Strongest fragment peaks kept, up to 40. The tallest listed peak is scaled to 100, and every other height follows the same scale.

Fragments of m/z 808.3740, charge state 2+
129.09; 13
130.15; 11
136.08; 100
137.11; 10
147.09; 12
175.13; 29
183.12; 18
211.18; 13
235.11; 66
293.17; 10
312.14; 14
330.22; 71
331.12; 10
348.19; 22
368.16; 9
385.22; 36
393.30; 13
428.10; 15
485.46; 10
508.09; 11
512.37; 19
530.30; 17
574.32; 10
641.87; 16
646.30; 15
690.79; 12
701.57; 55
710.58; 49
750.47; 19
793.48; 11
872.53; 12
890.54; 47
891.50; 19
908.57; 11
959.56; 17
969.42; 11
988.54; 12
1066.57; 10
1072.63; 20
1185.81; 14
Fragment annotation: 175.13 [y1 +R], 385.22 [y3 +PL], 988.54 [y9], 235.11 [b2 +HP], 348.19 [b3 +L], 368.16 [y3-NH3], 793.48 [y8-H3PO4], 890.54 [y9-H3PO4], 330.22 [b3-H2O], 530.30 [b5-H3PO4]
Proposed peptides:
1. HPLLS(+79.97)PGGPQS(+79.97)PLR: confident
Mods: phosphorylation on S5 and phosphorylation on S11 | Elemental formula: C65H108N20O24P2 | Calculated monoisotopic mass: 1614.7321 Da | Explained intensity: 36% | Species: Mus musculus | Neutral mass: 1614.733 Da | Order taken from the database: H1-P2, L4-S5, P6-S11, P12-L13

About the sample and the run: The specimen is from Mus musculus. Note that the instrument was Orbitrap Fusion Lumos. Low-resolution MS/MS; allow 0.5 m/z on fragment masses.